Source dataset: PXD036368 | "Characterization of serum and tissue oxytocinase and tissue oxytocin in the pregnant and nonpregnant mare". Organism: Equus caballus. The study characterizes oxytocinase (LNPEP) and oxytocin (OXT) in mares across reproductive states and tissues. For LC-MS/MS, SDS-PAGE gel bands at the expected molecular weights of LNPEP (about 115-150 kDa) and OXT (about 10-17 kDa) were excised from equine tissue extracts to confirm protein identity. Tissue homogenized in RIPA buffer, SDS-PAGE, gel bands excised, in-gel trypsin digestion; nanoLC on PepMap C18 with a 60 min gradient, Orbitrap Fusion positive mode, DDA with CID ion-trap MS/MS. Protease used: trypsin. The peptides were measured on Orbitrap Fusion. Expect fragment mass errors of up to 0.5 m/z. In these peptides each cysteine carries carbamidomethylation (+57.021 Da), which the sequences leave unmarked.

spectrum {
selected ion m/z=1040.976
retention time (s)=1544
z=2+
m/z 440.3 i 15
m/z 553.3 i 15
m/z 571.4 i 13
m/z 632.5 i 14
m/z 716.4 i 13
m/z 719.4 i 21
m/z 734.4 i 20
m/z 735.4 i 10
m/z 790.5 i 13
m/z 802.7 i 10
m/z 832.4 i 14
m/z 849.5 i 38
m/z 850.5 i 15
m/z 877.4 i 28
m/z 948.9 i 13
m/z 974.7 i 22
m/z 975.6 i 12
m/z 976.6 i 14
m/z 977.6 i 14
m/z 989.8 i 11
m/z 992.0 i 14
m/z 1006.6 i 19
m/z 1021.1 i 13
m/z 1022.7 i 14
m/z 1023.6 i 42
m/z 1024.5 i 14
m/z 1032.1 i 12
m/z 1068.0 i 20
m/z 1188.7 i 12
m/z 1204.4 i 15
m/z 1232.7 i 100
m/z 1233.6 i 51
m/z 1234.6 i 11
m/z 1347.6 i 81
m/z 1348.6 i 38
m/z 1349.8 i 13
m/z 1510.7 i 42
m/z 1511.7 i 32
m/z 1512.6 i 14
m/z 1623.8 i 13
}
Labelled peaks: 632.5 -> y5, 719.4 -> y6 +S, 790.5 -> y7 +A, 877.4 -> y8 +S, 1006.6 -> y9 +E, 1232.7 -> y11 +PE, 1347.6 -> y12 +D, 1510.7 -> y13 +Y, 1623.8 -> y14 +L, 976.6 -> y17 2+ +TNL, 571.4 -> b5, 734.4 -> b6 +Y, 849.5 -> b7 +D, 440.3 -> b4-H2O, 553.3 -> b5-H2O, 716.4 -> b6-H2O, 832.4 -> b7-NH3, 1032.1 -> prec-H2O 2+, 735.4 -> b6 iso1, 850.5 -> b7 iso1, 1233.6 -> y11 iso1, 1348.6 -> y12 iso1, 1511.7 -> y13 iso1
Peptide matches: {"ETNLLYDPEESASSNQQR": 0.99}
PTMs: none; Formula: C85H133N25O36; Calculated mass: 2079.9345 Da; Explained intensity: 70%; Residues the ladder does not order: T2-L4, P8-E9, S14-R18